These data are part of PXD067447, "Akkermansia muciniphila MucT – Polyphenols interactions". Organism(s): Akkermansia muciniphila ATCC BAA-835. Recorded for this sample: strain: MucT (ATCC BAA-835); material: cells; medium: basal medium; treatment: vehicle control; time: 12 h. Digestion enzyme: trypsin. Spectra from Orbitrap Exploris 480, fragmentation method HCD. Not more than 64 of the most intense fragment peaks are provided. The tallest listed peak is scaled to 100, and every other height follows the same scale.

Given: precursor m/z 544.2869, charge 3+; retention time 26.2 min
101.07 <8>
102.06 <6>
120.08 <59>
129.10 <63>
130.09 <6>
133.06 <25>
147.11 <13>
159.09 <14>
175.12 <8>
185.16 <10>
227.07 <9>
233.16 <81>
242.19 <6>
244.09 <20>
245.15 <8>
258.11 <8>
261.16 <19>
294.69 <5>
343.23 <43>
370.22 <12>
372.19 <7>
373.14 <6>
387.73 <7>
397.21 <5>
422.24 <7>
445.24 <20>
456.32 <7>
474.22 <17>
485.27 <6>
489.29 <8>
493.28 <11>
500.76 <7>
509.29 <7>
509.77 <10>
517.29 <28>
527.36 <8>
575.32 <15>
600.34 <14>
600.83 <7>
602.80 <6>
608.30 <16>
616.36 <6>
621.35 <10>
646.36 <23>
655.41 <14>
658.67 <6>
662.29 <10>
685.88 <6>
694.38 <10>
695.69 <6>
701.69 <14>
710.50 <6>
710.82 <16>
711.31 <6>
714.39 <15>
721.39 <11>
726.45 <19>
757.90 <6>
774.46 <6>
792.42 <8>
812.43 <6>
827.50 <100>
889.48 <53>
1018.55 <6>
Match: DQEQLKPALDAFQK 99%
Mods: none; Chemical formula: C72H115N19O24; Calculated monoisotopic mass: 1629.8362 Da; Cleavages seen: 10 of 13; Source protein: Peptidyl-prolyl cis-trans isomerase (Amuc_1282, B2URM2); Position in protein: 95-108; Species: Akkermansia muciniphila; Neutral mass: 1629.839 Da
Identified fragments:
- imm Q, 101.07
- imm E, 102.06
- imm F, 120.08
- y1-H2O, 129.10
- y1-NH3, 130.09
- y1, 147.11
- b2-NH3, 227.07
- b2, 244.09
- b3, 373.14
- int PALD, 397.21
- y3, 422.24
- y8++, 445.24
- y4, 493.28
- y9++, 509.29
- y5, 608.30
- y11-NH3++, 621.35
- y12++, 694.38
- y6, 721.39
- y7, 792.42
- y8, 889.48
Probably mixed in: FITAQALPVK/2 at m/z 544.33, with b2 261.16, y3 343.23, y4 456.32, y5 527.36, y6 655.41, y7 726.45, y8 827.50